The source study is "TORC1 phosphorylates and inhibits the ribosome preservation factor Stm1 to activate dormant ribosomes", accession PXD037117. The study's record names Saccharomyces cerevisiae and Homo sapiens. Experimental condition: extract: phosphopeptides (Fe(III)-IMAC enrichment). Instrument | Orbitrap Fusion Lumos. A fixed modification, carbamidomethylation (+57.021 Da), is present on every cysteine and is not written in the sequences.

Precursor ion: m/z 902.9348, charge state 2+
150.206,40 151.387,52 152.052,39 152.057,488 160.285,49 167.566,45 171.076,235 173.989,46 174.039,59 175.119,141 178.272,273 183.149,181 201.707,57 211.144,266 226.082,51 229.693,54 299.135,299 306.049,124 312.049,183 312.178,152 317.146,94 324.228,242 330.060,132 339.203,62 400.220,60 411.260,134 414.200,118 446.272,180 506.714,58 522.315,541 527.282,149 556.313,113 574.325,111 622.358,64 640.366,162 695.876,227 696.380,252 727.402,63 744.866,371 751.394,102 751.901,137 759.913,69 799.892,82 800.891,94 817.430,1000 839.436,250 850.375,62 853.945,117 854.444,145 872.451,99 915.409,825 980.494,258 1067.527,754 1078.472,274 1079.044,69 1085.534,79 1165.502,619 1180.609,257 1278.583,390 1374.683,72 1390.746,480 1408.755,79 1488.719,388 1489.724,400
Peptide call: STQPLLSYPES[+79.9663]PIHR 99%
Error: -0.3 ppm | Explained intensity: 77%
Annotation:
ion	m/z
y(1)	175.119
y(2)	312.178
y(4)	522.315
y(7)	915.409
y(8)	1078.472
y(9)	1165.502
y(10)	1278.583
y(12)	1488.719
y(12) 2+	744.866
b(3)	317.146
b(4)	414.200
b(5)	527.282
b(6)	640.366
b(7)	727.402
y(7)-H3PO4	817.430
y(8)-H3PO4	980.494
y(9)-H3PO4	1067.527
y(10)-H3PO4	1180.609
y(12)-H3PO4	1390.746
y(12)-H3PO4 2+	695.876
y(13)-H3PO4 2+	759.913
y(13)-H2O 2+	799.892
b(2)-H2O	171.076
b(3)-H2O	299.135
b(6)-H2O	622.358
b(8)-H2O	872.451
p-H3PO4 2+	853.945
int. PL-CO	183.149
int. PL	211.144
int. PLL	324.228
int. QPL	339.203
int. PLLS	411.260
int. PLLSY	574.325
y(12)-H3PO4 2+ iso1	696.380
p-H3PO4 2+ iso1	854.444
y(12) iso1	1489.724